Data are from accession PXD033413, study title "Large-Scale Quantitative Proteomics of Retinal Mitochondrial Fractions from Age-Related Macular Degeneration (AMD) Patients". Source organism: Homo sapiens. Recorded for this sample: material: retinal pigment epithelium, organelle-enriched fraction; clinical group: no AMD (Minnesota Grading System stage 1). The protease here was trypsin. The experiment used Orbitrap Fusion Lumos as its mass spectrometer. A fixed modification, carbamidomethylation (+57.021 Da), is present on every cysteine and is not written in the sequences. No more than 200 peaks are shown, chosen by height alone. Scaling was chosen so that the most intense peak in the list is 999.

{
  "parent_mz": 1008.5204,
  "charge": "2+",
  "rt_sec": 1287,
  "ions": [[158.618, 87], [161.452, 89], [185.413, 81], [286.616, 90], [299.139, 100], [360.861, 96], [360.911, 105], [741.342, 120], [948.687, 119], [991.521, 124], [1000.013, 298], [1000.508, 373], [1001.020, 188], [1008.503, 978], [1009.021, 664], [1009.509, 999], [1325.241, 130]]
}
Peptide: EKTPPRPQGQRPEPENR
Estimated probability: 60%
Could also be: another sequence or form, probability 40%
Neutral mass: 2015.026 Da
Fragment matches:
  1000.508 precursor-NH3^2 M+1
  1000.013 precursor-NH3^2
  991.521 b9
  741.342 y6